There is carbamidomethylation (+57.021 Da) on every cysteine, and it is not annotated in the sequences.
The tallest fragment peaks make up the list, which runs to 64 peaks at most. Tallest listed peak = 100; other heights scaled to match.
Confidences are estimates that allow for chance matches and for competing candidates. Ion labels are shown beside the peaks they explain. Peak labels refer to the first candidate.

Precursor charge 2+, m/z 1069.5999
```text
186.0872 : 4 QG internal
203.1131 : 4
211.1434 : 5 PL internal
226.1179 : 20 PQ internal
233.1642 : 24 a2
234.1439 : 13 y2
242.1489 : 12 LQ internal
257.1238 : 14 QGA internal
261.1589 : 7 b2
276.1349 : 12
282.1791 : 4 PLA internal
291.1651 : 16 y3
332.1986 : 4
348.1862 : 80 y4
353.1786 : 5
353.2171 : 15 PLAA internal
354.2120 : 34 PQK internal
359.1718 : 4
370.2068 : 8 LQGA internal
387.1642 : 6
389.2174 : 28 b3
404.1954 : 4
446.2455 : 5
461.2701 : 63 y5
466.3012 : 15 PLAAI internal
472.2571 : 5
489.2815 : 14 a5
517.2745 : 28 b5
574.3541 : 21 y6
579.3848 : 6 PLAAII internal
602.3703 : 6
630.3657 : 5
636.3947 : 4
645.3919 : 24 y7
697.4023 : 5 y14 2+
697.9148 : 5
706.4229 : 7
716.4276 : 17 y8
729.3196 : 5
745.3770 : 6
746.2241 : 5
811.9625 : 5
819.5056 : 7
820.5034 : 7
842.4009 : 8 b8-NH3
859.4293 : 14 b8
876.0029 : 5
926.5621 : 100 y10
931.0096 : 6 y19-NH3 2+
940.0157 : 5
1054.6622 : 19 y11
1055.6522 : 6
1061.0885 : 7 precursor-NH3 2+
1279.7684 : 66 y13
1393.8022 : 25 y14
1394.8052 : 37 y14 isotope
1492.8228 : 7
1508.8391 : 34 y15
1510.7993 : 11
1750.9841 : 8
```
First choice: FLQGAIDNPQKPLAAIIGGSK (very high, 99%)
Modifications: none
Monoisotopic mass: 2137.1895 Da
Mass error: -2.0 ppm
Backbone bonds with an ion: 15 of 20
Observed mass: 2137.185 Da
Order not fixed by the main ion series: F1-L2, G4-A5, P9-Q10, P12-L13, S20-K21

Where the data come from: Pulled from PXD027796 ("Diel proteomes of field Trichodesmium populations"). Experimental condition: organism: Trichodesmium; material: colonies of mixed morphology; setting: open ocean surface, subtropical Atlantic; extract: SDS protein extract, tryptic digest. The digest was prepared with trypsin. Run on Q Exactive HF.